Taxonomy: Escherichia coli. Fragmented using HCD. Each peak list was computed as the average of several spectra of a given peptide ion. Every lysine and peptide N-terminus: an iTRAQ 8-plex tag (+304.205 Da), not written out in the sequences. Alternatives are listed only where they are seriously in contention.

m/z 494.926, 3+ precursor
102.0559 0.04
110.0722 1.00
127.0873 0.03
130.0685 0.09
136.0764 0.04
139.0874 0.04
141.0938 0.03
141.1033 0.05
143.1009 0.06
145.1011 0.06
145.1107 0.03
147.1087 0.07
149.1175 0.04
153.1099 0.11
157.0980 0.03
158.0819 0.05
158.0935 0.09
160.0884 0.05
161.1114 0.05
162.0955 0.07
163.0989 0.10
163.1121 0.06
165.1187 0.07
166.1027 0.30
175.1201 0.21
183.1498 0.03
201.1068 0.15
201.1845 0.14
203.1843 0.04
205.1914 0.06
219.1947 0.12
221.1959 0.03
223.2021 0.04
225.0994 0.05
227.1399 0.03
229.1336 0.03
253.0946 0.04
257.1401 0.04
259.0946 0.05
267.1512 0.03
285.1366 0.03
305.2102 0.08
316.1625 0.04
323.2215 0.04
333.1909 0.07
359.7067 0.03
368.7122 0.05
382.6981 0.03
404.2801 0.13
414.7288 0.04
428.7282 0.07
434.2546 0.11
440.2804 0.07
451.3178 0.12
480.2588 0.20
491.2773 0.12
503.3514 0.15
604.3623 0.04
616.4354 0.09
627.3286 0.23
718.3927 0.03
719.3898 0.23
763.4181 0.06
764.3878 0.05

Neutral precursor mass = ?
1481.756 Da, i.e. (m/z − 1.00728) × 3.

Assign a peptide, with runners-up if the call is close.
1. EGLDHFFSAR | secure, 99%

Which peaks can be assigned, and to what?
102.0559 immonium E, 110.0722 immonium H, 158.0935 y1-NH3+, 175.1201 y1+, 225.0994 DH-CO internal, 229.1336 y2-NH3+, 253.0946 DH internal, 257.1401 HF-CO internal, 285.1366 HF internal, 305.2102 intact tag, 316.1625 y3-NH3+, 333.1909 y3+, 382.6981 y6++, 428.7282 b5++, 434.2546 b1+, 480.2588 y4+, 491.2773 b2+, 604.3623 b3+, 627.3286 y5+, 719.3898 b4+, 764.3878 y6+

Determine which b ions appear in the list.
b1, b2, b3, b4 and b5.